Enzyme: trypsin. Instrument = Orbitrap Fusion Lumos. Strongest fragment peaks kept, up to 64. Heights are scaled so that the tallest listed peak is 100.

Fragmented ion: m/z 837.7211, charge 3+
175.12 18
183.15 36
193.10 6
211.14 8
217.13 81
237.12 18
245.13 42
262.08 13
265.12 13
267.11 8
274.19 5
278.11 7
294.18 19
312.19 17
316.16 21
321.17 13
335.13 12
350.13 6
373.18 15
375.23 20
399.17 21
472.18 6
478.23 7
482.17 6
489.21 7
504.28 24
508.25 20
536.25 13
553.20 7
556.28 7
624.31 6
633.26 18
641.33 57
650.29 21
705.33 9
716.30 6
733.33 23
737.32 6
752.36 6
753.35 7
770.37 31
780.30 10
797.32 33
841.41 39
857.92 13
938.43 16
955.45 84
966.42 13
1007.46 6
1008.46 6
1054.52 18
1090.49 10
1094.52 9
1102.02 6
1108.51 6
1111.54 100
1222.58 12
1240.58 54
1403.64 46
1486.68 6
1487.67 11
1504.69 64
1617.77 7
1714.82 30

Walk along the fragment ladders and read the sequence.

The precursor is at m/z 837.7211, its charge is 3+, and its neutral mass is 2510.141 Da.

With water plus a proton (19.018) as the starting point, the y ladder from the C-terminus reads:
y1 175.12: +156.10 = R
y2 274.19: +99.07 = V
y3 375.23: +101.04 = T
y4 504.28: +129.05 = E
y5 641.33: +137.05 = H
y6 770.37: +129.04 = E
y7 841.41: +71.04 = A
y8 955.45: +114.04 = N
y9 1054.52: +99.07 = V
y10 1111.54: +57.02 = G
y11 1240.58: +129.04 = E
y12 1403.64: +163.06 = Y
y13 1504.69: +101.05 = T
y14 1617.77: +113.08 = L/I
y15 1714.82: +97.05 = P
Remainder from the last y ion to MH+: 796.33 = residues left unassigned

b ladder as read from the N-terminus, with a proton (1.007) as the base:
b2 245.13: +244.12 = a gap, perhaps F + P, or L/I + M
b3 316.16: +71.03 = A
b4 373.18: +57.02 = G
b5 536.25: +163.07 = Y
b6 650.29: +114.04 = N
b7 797.32: +147.03 = M(+15.99)
b9 1007.46: +210.14 = a gap, perhaps L/I + P
b10 1108.51: +101.05 = T

Putting the steps together: <gap 244.12>AGYNM(+15.99)PLTYEGVNAEHETVR. This is not a full sequence. L stands for leucine or isoleucine, which have the same mass.

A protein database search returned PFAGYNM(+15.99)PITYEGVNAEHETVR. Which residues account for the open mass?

244.12 = PF (calculated 244.121)
The whole peptide comes to 2510.154 Da, against 2510.141 measured.

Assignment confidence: very high, 99%
Fragment ions:
m/z 1111.54: y10+
m/z 955.45: y8+
m/z 217.13: a2+
m/z 1504.69: y13+
m/z 641.33: y5+
m/z 1240.58: y11+
m/z 1403.64: y12+
m/z 245.13: b2+
m/z 841.41: y7+
m/z 183.15: int PI-CO
m/z 797.32: b7+
m/z 770.37: y6+
m/z 1714.82: y15+
m/z 504.28: y4+
m/z 733.33: b7-CH4SO+
m/z 650.29: b6+
m/z 316.16: b3+
m/z 375.23: y3+
m/z 508.25: a5+
m/z 294.18: int PIT-H2O
m/z 1054.52: y9+
m/z 633.26: b6-NH3+
m/z 237.12: int TY-CO
m/z 175.12: y1+
m/z 312.19: int PIT
m/z 938.43: y8-NH3+
m/z 373.18: b4+
m/z 536.25: b5+
m/z 321.17: y5++
m/z 262.08: int NM(+15.99)
m/z 857.92: y15++
m/z 265.12: int TY
m/z 1222.58: y11-H2O+
m/z 335.13: int GYN
m/z 1487.67: y13-NH3+
m/z 1090.49: b10-H2O+
m/z 780.30: b7-NH3+
m/z 1094.52: y10-NH3+
m/z 267.11: int EH
m/z 211.14: int PI
m/z 1617.77: y14+
m/z 556.28: y10++
m/z 478.23: y8++
m/z 278.11: int YN
m/z 753.35: y6-NH3+
m/z 1008.46: b9+ isotope
m/z 1108.51: b10+
m/z 1007.46: b9+
m/z 1486.68: y13-H2O+
m/z 624.31: y5-NH3+
m/z 752.36: y6-H2O+
m/z 482.17: int GYNM(+15.99)
m/z 350.13: int YEG
m/z 274.19: y2+